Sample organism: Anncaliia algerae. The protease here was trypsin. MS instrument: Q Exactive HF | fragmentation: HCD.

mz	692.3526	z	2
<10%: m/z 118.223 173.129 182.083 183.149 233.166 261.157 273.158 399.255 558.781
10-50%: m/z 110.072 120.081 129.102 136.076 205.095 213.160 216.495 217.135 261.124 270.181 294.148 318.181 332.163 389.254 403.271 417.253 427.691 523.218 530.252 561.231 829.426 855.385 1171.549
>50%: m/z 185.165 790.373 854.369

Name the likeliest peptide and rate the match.
VIGFLPYANDM[Oxidation]K
Posterior probability: 99%

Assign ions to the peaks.
294.148 (y2+), 523.218 (y4+), 854.369 (y7+), 427.691 (y7++), 1171.549 (y10+), 213.160 (b2+), 270.181 (b3+), 417.253 (b4+), 129.102 (y1-H2O+), 790.373 (y7-CH4SO+), 185.165 (a2+), 389.254 (a4+), 205.095 (internal-GF), 233.166 (internal-FL-CO), 261.124 (internal-PY), 261.157 (internal-FL), 318.181 (internal-IGF), 332.163 (internal-PYA), 561.231 (internal-PYAND), 120.081 (Imm-F), 136.076 (Imm-Y)